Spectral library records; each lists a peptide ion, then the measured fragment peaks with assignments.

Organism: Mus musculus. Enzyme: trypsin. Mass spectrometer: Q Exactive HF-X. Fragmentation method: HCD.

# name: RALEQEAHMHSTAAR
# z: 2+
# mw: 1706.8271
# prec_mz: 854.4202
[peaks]
mass=272.172;height=100
mass=845.908;height=59 precursor-NH3^2
mass=175.119;height=28 y(1)
mass=470.274;height=9 b(4)
mass=215.724;height=8
mass=981.476;height=7 y(9)
mass=561.319;height=7
mass=1238.558;height=7 y(11)
mass=727.372;height=6 b(6)
mass=157.109;height=6 y(1)-H2O
mass=586.286;height=6
mass=1533.720;height=5 b(14)
mass=767.371;height=4 b(14)^2
mass=1551.742;height=4 y(14)
mass=776.375;height=4 y(14)^2
mass=642.332;height=3 y(6)
mass=699.383;height=3 a(6)
mass=1066.518;height=3 b(9)
mass=1534.689;height=3 y(14)-NH3
mass=773.366;height=3 y(7)
mass=792.343;height=3
mass=1535.723;height=3
mass=1552.720;height=3
mass=722.846;height=3 b(13)-H2O^2
mass=1110.499;height=2 y(10)
mass=910.427;height=2 y(8)
mass=687.827;height=2 b(12)-NH3^2
mass=935.482;height=2 b(8)
mass=401.217;height=2 y(4)-NH3
mass=418.241;height=2 y(4)
mass=698.385;height=2
mass=246.157;height=2 y(2)
mass=409.640;height=2
mass=1553.700;height=2
mass=687.322;height=2 b(12)-H2O^2
mass=586.778;height=2
mass=520.270;height=2
mass=1413.690;height=2
mass=598.325;height=2 b(5)
mass=680.861;height=2
mass=409.697;height=2
mass=184.603;height=2
mass=154.763;height=2
mass=312.662;height=1
mass=143.670;height=1
Conf.: firm

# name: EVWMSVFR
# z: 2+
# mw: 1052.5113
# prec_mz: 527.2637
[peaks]
mass=86.097;height=100
mass=159.092;height=86 W immonium
mass=201.124;height=67 a(2)
mass=508.288;height=47 y(4)
mass=639.329;height=39 y(5)
mass=120.081;height=38 F immonium
mass=825.407;height=38 y(6)
mass=183.113;height=38
mass=211.108;height=27 b(2)-H2O
mass=129.103;height=25
mass=175.119;height=22 y(1)
mass=203.067;height=17
mass=84.081;height=16
mass=396.158;height=15
mass=110.072;height=14
mass=397.189;height=14 b(3)-H2O
mass=414.168;height=14
mass=350.153;height=11
mass=509.299;height=10
mass=214.736;height=10
mass=229.118;height=9 b(2)
mass=404.694;height=9 y(6)-NH3^2
mass=421.255;height=9 y(3)
mass=322.188;height=8 y(2)
mass=368.164;height=8
mass=84.045;height=6 E-H2O immonium
mass=305.162;height=6 y(2)-NH3
mass=413.170;height=4
mass=85.040;height=3
mass=1094.582;height=3
mass=74.061;height=3
mass=478.275;height=3
mass=586.330;height=2
mass=597.318;height=2
mass=621.320;height=2 y(5)-H2O
mass=931.511;height=2
mass=808.388;height=2 y(6)-NH3
mass=682.337;height=2
mass=689.396;height=2
mass=819.396;height=2
mass=777.459;height=2
mass=694.332;height=1
mass=922.367;height=1
mass=807.394;height=1 y(6)-H2O
mass=705.341;height=1
mass=703.371;height=1
Conf.: firm

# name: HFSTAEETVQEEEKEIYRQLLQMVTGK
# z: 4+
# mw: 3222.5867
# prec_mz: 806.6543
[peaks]
mass=1104.565;height=100
mass=1006.504;height=46
mass=285.134;height=29 b(2)
mass=948.990;height=23
mass=1111.580;height=20 y(18)^2
mass=736.712;height=17
mass=1047.550;height=17 y(17)^2
mass=257.140;height=16 a(2)
mass=305.182;height=14 y(3)
mass=980.499;height=14 y(25)^3
mass=903.383;height=13 b(8)
mass=1056.038;height=13
mass=1103.075;height=12 y(18)-NH3^2
mass=1062.629;height=11
mass=673.291;height=10 b(6)
mass=1212.137;height=9 y(20)^2 13C
mass=443.190;height=8 b(8)-H2O^2
mass=735.717;height=8
mass=769.896;height=8
mass=1276.668;height=7
mass=696.364;height=6
mass=544.249;height=6 b(5)
mass=1211.645;height=5 y(20)^2
mass=312.155;height=5
mass=789.937;height=5 y(13)^2
mass=452.194;height=5 b(8)^2
mass=492.722;height=4 b(9)-H2O^2
mass=331.221;height=4
mass=1277.689;height=4
mass=586.333;height=4
mass=535.293;height=3 y(5)
mass=582.230;height=3
mass=362.138;height=3
mass=663.346;height=3 y(6)
mass=1374.703;height=3
mass=372.167;height=3 b(3)
mass=404.253;height=3 y(4)
mass=336.122;height=3
mass=258.109;height=2 internal-QE
mass=516.166;height=2
mass=228.135;height=2 internal-VQ
mass=598.296;height=2
mass=1376.186;height=2 y(23)^2
mass=1340.678;height=2 y(22)^2
mass=1517.640;height=2 b(13)
mass=1456.774;height=2
mass=699.039;height=2
mass=649.682;height=1
Conf.: firm